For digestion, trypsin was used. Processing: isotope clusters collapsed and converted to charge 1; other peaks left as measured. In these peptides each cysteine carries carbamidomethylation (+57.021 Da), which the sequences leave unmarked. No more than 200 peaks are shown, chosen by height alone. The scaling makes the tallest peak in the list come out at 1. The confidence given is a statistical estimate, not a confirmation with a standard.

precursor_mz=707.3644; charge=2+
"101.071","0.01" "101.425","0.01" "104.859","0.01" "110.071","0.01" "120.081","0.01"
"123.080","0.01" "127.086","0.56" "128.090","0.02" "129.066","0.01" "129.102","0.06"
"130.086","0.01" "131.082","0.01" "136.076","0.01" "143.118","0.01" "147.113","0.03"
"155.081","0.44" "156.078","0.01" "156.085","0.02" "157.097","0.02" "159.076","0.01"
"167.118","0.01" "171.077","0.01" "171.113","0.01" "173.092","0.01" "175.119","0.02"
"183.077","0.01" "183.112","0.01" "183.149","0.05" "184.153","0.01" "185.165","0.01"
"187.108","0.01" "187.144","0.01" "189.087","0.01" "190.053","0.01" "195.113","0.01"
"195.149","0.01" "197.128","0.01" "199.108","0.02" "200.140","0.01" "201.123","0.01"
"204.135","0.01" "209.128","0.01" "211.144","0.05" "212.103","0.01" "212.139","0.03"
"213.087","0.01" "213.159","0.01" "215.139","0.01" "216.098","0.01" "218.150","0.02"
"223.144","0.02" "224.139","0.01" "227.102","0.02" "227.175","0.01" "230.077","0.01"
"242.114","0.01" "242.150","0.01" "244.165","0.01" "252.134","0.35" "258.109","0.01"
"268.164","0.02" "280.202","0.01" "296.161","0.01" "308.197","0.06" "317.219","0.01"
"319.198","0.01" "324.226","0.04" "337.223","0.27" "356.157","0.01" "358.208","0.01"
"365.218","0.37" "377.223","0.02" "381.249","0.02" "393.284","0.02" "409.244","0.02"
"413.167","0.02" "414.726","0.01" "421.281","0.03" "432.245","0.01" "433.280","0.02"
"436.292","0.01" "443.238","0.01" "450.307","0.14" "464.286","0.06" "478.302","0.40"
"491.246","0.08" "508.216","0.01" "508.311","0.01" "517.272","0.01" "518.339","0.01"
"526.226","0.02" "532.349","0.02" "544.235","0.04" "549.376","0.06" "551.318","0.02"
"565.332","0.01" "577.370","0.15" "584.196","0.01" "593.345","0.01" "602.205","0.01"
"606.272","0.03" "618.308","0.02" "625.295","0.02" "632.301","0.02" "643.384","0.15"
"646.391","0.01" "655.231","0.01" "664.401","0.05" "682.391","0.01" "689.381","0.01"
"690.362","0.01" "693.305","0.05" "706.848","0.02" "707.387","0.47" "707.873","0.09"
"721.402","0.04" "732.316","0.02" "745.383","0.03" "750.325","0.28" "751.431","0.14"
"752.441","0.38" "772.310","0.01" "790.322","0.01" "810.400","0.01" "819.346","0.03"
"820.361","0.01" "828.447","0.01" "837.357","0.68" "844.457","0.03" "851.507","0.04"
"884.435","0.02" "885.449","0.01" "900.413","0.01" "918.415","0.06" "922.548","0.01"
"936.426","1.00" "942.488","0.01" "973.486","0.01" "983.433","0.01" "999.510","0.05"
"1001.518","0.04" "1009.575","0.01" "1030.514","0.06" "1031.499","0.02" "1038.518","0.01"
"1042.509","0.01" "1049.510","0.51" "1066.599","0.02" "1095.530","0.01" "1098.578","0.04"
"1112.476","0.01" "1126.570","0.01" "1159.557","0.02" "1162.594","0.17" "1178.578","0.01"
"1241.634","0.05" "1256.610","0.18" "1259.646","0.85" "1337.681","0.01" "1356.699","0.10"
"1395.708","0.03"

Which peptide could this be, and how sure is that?
GPPLIVSGSDDGTAK
Probability: 0.99

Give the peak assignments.
147.11  y1+
218.15  y2+
319.20  y3+
491.25  y5+
606.27  y6+
693.31  y7+
750.33  y8+
837.36  y9+
936.43  y10+
1049.51  y11+
1162.59  y12+
1259.65  y13+
1356.70  y14+
155.08  b2+
252.13  b3+
365.22  b4+
478.30  b5+
577.37  b6+
664.40  b7+
1038.52  b11+
1095.53  b12+
129.10  y1-H2O+
130.09  y1-NH3+
200.14  y2-H2O+
201.12  y2-NH3+
358.21  y4-H2O+
732.32  y8-H2O+
819.35  y9-H2O+
918.42  y10-H2O+
1031.50  y11-H2O+
1241.63  y13-H2O+
646.39  b7-H2O+
1178.58  b13-H2O+
127.09  a2+
224.14  a3+
337.22  a4+
450.31  a5+
549.38  a6+
131.08  internal GT-CO
159.08  internal GT
167.12  internal PP-CO
173.09  internal TA
183.15  internal PL-CO
185.17  internal IV-CO
187.11  internal VS
195.11  internal PP
211.14  internal PL
213.16  internal IV
227.18  internal LI
308.20  internal PPL
324.23  internal PLI
421.28  internal PPLI
128.09  a2+ M+1
156.09  b2+ M+1
184.15  internal PL-CO M+1